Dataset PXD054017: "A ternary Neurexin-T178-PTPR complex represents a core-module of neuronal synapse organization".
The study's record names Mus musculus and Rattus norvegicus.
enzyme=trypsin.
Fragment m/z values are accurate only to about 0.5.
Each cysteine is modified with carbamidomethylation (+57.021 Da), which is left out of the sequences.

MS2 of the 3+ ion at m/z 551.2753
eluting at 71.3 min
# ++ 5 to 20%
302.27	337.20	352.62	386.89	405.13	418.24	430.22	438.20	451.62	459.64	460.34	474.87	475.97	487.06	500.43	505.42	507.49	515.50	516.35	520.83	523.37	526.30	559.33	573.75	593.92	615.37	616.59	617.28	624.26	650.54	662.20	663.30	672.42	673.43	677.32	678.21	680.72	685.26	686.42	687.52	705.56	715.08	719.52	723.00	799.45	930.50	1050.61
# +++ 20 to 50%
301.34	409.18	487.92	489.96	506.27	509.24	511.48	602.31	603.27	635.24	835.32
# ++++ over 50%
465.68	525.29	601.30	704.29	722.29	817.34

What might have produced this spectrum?
CSSLQQLISETMVR
Conf.: 99%

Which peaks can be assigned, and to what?
| m/z | ion |
|---|---|
| 405.13 | y3 |
| 409.18 | b7^2 |
| 418.24 | y7^2 |
| 430.22 | b4-18 |
| 465.68 | b8^2 |
| 474.87 | y8^2 |
| 500.43 | b9-18^2 |
| 506.27 | y4 |
| 509.24 | b9^2 |
| 573.75 | b10^2 |
| 593.92 | y10-18^2 |
| 615.37 | b11-18^2 |
| 617.28 | y5-18 |
| 624.26 | b11^2 |
| 635.24 | y5 |
| 680.72 | b12-18^2 |
| 704.29 | b6 |
| 722.29 | y6 |
| 817.34 | b7 |
| 835.32 | y7 |
| 930.50 | b8 or y8-18 |

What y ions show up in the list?
y3, y4, y5, y6, y7 and y8.

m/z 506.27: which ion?
What appears at m/z 506.27 is y4, namely the last 4 residues (TMVR), charge 1+.